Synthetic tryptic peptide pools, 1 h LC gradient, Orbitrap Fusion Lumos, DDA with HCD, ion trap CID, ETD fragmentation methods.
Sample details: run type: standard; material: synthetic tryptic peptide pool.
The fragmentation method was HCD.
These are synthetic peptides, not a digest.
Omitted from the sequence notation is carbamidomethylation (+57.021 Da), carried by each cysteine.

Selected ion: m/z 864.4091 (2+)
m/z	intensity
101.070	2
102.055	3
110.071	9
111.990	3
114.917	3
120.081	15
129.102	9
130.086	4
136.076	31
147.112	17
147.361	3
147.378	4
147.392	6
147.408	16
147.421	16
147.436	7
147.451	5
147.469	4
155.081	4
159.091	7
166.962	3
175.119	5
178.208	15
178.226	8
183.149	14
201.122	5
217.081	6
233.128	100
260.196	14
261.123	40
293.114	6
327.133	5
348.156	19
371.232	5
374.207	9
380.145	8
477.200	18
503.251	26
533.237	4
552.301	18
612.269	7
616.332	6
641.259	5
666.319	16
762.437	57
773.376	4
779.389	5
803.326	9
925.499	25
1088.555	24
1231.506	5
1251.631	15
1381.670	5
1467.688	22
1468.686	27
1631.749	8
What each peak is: 147.112 is y1 +K; 260.196 is y2 +I; 552.301 is y4 +YE; 762.437 is y6 +PI; 925.499 is y7 +Y; 1088.555 is y8 +Y; 1251.631 is y9 +Y; 1467.688 is y11 +SE; 261.123 is b2 +PY; 348.156 is b3 +S; 477.200 is b4 +E; 803.326 is b6 +YY; 129.102 is y1-H2O; 130.086 is y1-NH3; 371.232 is y3-H2O; 233.128 is a2; 217.081 is internal-SE; 293.114 is internal-EY; 327.133 is internal-YY; 374.207 is internal-YPI; 380.145 is internal-YSE; 503.251 is internal-PIYE; 616.332 is internal-PIYEI; 102.055 is Imm-E; 136.076 is Imm-Y; 1468.686 is y11+i
Candidate: PYSEYYYPIYEIK
Confidence in the match: fairly high
Alternatives: none found
PTMs: none
Elemental formula: C86H114N14O24
Calculated monoisotopic mass: 1726.8130 Da
Explained intensity: 71%
Cleavage: one end was not made by the enzyme
Order taken from the database: P1-Y2, P8-I9, Y10-E11